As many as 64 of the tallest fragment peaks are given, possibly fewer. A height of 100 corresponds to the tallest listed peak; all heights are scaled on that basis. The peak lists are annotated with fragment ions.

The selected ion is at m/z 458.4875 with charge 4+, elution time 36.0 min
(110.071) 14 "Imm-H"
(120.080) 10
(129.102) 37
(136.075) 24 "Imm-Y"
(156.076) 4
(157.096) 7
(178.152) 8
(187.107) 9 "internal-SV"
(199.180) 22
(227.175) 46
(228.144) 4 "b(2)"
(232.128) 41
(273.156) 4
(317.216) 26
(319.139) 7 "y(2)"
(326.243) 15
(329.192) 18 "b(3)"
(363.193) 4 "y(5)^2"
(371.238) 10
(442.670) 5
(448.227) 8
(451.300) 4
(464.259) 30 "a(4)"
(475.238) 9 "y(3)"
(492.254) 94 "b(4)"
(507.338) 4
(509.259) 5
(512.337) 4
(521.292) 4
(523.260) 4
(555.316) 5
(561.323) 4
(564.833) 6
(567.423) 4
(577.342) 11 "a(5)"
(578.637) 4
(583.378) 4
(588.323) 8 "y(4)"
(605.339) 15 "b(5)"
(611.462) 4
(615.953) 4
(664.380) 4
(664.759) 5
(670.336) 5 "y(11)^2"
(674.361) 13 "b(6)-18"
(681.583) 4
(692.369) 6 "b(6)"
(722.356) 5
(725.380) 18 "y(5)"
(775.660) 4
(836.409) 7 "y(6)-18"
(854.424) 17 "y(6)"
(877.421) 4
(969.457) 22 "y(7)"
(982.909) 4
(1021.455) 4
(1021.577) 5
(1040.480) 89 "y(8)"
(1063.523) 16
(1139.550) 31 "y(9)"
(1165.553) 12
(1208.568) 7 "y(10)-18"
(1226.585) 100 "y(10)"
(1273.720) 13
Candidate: RATYLSVADEHLRHY
Probability: 99%
Mods: none | Formula: C81H123N25O24 | Monoisotopic mass: 1829.9173 Da | Precursor mass error: +2.0 ppm | Matched intensity: 60% | Backbone bonds with an ion: 12 of 14 | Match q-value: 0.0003 | Source protein: Protein tweety homolog (TTYH2, A7YWH0) | Organism: Bos taurus | Measured neutral mass: 1829.921 Da

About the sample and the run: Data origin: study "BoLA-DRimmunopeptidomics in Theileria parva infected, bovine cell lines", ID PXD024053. The sample material stems from Bos taurus. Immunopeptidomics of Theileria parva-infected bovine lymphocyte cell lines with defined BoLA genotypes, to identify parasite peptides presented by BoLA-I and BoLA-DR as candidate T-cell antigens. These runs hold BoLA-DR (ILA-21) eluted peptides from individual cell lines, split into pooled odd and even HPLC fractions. The peptides were not produced by a protease digestion step.